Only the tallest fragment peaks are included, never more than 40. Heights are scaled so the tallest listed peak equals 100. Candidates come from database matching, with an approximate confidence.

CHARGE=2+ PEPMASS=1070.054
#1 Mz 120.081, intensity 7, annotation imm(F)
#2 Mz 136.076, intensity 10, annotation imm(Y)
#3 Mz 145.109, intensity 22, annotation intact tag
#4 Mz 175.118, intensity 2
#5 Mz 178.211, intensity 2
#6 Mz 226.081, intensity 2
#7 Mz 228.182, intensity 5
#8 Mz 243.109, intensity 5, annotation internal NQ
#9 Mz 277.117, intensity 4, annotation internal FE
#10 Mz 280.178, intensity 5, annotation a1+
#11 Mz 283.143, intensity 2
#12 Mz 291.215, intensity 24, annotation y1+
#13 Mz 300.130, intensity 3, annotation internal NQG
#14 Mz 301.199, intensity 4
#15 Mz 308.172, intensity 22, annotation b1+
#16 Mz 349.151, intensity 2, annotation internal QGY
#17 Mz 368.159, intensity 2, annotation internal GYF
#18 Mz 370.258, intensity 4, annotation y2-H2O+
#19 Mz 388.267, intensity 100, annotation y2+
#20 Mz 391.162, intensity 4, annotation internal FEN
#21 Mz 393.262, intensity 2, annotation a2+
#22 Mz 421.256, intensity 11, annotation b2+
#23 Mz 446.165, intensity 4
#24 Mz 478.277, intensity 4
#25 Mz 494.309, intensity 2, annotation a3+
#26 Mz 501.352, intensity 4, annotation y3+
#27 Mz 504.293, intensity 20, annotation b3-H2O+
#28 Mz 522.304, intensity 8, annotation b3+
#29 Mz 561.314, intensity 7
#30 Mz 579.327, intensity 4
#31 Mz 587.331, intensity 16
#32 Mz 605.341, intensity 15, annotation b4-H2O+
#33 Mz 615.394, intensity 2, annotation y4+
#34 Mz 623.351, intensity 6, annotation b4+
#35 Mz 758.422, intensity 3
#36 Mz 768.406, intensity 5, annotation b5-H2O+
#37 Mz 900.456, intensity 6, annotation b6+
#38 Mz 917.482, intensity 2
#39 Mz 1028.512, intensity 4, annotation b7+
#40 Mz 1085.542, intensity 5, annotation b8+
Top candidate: [+144.1021]-YLTTYNQGYFENIPK[+144.1021]
Assignment confidence: very high, 99%
Alternative assignments: none close
PTMs: an iTRAQ 4-plex tag on the N-terminus and an iTRAQ 4-plex tag on K15
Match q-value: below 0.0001
Protein: Stabilizer of axonemal microtubules 4 (Saxo4, Q148A4)
Protein's organism: Mus musculus
Observed mass: 2138.093 Da

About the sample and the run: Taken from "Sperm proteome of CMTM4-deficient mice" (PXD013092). The sample is from Mus musculus. Recorded for this sample: material: sperm; itraq mix: Cmtm4 knockout and wild type. Cleavage enzyme: trypsin. Instrument = Q Exactive.